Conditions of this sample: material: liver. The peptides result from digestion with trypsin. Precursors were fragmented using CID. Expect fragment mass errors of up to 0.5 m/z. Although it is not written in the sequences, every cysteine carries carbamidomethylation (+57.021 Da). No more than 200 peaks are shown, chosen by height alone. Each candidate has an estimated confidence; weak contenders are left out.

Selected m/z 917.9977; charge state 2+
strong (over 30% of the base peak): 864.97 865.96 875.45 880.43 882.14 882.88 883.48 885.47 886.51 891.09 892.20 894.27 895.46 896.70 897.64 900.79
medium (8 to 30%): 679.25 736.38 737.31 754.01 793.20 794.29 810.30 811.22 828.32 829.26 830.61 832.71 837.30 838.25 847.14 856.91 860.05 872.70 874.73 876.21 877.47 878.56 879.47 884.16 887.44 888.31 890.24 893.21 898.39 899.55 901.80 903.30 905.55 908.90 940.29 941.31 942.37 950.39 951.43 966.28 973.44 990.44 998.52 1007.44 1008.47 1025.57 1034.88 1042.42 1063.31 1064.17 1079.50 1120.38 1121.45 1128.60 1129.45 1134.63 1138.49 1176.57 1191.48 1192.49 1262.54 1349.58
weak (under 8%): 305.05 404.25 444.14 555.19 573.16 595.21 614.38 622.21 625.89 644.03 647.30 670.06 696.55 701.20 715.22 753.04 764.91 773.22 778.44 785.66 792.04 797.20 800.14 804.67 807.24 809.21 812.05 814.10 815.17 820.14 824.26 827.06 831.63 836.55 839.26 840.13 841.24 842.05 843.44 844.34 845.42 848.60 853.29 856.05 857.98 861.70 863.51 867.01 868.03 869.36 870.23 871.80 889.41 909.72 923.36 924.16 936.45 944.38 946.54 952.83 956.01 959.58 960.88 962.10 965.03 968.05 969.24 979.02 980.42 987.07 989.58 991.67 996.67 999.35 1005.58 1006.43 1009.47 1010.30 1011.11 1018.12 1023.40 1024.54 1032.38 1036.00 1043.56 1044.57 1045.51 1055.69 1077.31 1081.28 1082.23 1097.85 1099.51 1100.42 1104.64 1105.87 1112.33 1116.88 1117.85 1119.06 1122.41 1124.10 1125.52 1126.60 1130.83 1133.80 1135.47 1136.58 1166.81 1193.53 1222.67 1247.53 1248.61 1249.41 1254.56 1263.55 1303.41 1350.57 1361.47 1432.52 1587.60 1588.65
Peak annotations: none made
Putative peptide: no confident match